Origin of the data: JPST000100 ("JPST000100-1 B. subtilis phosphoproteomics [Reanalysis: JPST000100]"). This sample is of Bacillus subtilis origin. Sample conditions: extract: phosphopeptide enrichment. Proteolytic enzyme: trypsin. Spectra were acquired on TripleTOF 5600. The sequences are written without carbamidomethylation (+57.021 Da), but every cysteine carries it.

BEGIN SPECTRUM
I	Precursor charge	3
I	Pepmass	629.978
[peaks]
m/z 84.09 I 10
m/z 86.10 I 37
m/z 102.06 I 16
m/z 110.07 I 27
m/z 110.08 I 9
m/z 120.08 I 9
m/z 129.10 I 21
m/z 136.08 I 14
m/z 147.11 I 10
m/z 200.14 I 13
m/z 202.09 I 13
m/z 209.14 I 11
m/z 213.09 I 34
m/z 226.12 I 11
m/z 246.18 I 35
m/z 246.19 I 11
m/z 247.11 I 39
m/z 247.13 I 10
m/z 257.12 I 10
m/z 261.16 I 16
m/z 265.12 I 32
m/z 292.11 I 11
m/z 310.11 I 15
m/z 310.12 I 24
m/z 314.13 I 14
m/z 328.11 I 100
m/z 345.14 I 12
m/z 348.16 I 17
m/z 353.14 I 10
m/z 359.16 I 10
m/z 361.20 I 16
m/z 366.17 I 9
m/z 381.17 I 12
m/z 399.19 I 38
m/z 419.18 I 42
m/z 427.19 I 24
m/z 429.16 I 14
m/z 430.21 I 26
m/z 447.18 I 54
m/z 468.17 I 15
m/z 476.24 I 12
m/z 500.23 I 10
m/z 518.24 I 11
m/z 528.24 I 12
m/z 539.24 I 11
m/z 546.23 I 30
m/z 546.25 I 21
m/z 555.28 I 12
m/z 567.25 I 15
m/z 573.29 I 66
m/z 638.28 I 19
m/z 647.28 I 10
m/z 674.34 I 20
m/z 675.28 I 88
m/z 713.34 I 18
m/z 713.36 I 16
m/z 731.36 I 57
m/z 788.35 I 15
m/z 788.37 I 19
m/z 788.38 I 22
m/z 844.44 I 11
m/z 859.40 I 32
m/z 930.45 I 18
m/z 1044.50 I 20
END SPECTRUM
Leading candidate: DGHHVELAANIGTPDDVK (confidence 99%)
Elemental formula: C80H126N24O29 | Calculated monoisotopic mass: 1886.9123 Da | Bond coverage: 14 of 17 | Protein: Phosphoenolpyruvate-protein phosphotransferase (ptsI, P08838) | Position in protein: 265-282 | Observed mass: 1886.912 Da | Order not shown by the fragments: D1-H4
Fragment ions: y1 +K at 147.11 | y2 +V at 246.18 | y3 +D at 361.20 | y4 +D at 476.24 | y5 +P at 573.29 | y6 +T at 674.34 | y7 +G at 731.36 | y7++ at 366.17 | y8 +I at 844.44 | b4 at 447.18 | b5 +V at 546.23 | b6 +E at 675.28 | b7 +L at 788.37 | b8 +A at 859.40 | b8++ at 430.21 | b9 +A at 930.45 | b10 +N at 1044.50 | y1-H2O at 129.10 | y5-H2O at 555.28 | y7-H2O at 713.34 | b3-H2O at 292.11 | b4-H2O at 429.16 | b5-H2O at 528.24 | a4 at 419.18 | int PD at 213.09 | int TPD at 314.13 | int PDD at 328.11 | int PDDV at 427.19 | L/I immonium at 86.10 | H immonium at 110.07